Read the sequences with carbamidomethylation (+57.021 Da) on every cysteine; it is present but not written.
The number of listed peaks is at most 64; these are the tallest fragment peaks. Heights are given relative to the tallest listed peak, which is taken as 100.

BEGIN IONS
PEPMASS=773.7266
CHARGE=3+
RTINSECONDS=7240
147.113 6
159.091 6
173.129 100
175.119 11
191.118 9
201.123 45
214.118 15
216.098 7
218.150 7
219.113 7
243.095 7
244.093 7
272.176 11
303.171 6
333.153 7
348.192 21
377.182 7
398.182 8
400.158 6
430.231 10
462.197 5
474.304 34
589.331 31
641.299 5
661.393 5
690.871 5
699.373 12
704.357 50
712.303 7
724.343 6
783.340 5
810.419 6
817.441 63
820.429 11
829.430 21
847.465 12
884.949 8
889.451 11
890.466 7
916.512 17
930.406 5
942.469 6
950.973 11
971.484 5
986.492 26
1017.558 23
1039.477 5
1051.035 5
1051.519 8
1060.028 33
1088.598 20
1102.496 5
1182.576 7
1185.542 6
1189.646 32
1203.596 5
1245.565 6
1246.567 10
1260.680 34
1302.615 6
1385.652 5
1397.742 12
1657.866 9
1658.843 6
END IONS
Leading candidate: SLFANEPYHATATVIDDSVLR
Probability: 99%
Modifications: none | Formula: C103H159N27O34 | Explained intensity: 76% | Bond coverage: 15 of 20 | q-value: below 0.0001 | Protein match: Crp/Fnr family transcriptional regulator (B9G79_12310, A0A1Z3N9Y9) | Residues: 66-86 | Protein's organism: Bdellovibrio bacteriovorus | Measured neutral mass: 2318.158 Da
Explained peaks:
173.129,a2
175.119,y1
191.118,int. FA-CO
201.123,b2
216.098,int. NE-CO
219.113,int. FA
244.093,int. NE
333.153,int. FAN
348.192,b3
398.182,int. PYH
462.197,int. FANE
474.304,y4
589.331,y5
699.373,y13++
704.357,y6
817.441,y7
820.429,y15-H2O++
829.430,y15++
884.949,y16-H2O++
916.512,y8
942.469,y17-NH3++
950.973,y17++
986.492,y18++
1017.558,y9
1051.519,y19-NH3++
1060.028,y19++
1088.598,y10
1189.646,y11
1260.680,y12
1302.615,b12
1385.652,b13-H2O
1397.742,y13
1657.866,y15

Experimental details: Experimental condition: organism: Bdellovibrio bacteriovorus; material: cells; extract: whole cell extract; method: Q Exactive, HCD, 120 min gradient. The proteins underwent trypsin digestion. The data were collected using HCD fragmentation.